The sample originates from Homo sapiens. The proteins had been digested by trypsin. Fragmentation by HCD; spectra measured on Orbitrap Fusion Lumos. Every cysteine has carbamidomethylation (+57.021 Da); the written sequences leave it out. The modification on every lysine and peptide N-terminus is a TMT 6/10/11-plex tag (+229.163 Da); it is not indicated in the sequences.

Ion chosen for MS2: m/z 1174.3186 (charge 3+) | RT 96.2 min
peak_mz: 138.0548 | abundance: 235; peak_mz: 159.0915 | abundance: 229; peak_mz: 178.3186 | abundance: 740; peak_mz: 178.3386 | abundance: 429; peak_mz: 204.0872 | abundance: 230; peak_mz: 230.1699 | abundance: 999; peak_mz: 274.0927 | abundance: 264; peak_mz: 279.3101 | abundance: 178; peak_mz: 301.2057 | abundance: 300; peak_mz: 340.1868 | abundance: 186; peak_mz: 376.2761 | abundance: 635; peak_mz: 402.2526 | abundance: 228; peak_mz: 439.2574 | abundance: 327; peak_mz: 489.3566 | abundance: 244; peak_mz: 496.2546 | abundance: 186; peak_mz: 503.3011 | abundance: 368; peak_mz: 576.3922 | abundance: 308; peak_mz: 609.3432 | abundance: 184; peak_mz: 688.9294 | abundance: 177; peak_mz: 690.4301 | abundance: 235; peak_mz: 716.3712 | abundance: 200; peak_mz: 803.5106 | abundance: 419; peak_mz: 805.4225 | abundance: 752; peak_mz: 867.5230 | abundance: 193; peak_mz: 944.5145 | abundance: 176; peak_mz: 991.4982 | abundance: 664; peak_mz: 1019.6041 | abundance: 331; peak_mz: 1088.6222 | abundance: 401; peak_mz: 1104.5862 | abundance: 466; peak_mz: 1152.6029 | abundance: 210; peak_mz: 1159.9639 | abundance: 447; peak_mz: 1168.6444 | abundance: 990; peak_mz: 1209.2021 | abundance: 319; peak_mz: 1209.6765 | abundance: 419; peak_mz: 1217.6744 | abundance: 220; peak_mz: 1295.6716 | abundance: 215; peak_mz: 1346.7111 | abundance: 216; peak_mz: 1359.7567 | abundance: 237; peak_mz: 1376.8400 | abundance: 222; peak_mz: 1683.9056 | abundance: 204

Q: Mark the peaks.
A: 159.09 -> immonium W; 230.17 -> cleaved tag; 301.21 -> b1; 376.28 -> y1; 402.25 -> b2; 489.36 -> y2; 503.30 -> b3; 576.39 -> y3; 688.93 -> y8(2+); 690.43 -> y4; 803.51 -> y5; 805.42 -> b6; 991.50 -> b7; 1019.60 -> y7; 1104.59 -> b8; 1168.64 -> precursor-17(3+); 1209.20 -> y17(2+); 1217.67 -> b9; 1346.71 -> b10; 1376.84 -> y8

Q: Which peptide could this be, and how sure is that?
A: ATTSTNWILESQNINELKSEINSLK
Assignment confidence: 0.99
Alternative assignments: none close

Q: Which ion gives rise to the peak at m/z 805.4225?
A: The ion observed at m/z 805.4225 is b6. It represents the first 6 residues (ATTSTN), charge 1+.

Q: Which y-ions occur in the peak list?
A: y1, y2, y3, y4, y5, y7, y8 and y17.

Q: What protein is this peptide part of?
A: Peroxisomal membrane protein PEX14 (PEX14, O75381), residues 196 to 220.